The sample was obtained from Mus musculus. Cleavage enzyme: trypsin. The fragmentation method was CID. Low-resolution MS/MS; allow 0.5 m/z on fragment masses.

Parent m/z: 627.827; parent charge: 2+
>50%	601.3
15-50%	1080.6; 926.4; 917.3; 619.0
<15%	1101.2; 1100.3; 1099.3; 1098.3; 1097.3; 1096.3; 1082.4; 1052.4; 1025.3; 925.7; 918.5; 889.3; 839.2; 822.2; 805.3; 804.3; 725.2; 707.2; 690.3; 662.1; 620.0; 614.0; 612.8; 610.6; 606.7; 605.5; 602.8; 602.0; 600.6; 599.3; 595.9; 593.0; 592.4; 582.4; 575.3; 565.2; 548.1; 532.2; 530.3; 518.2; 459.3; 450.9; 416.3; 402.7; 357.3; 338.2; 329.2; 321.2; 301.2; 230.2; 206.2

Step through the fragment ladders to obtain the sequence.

The neutral mass calculated from the precursor m/z 627.827 and charge 2+ is 1253.639 Da.

Stepping through the b ions from the N-terminus, beginning from a proton (1.007):
b1 329.2: +328.2 = V with the terminal +229.16
b2 416.3: +87.1 = S
b3 530.3: +114.0 = N
b4 690.3: +160.0 = C(+57.02)
b5 804.3: +114.0 = N
b6 917.3: +113.0 = L/I
b7 1080.6: +163.3 = Y
Interval from the last b ion to the full peptide (MH+ less H2O): 156.0 = R

The peptide matched here is [TMT6plex]-VSNC[Carbamidomethyl]NLYR; its mass is calculated as 1253.639 Da. The masses do not tell L from I, so that choice is not read from the ladders.

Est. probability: 0.99
Matched peaks:
- a1, 301.2
- y2-NH3, 321.2
- b1, 329.2
- y2, 338.2
- b2, 416.3
- b3, 530.3
- p-H2O^2, 619.0
- b4, 690.3
- b5, 804.3
- b5+i, 805.3
- b6, 917.3
- b6+i, 918.5
- y7, 926.4
- b7, 1080.6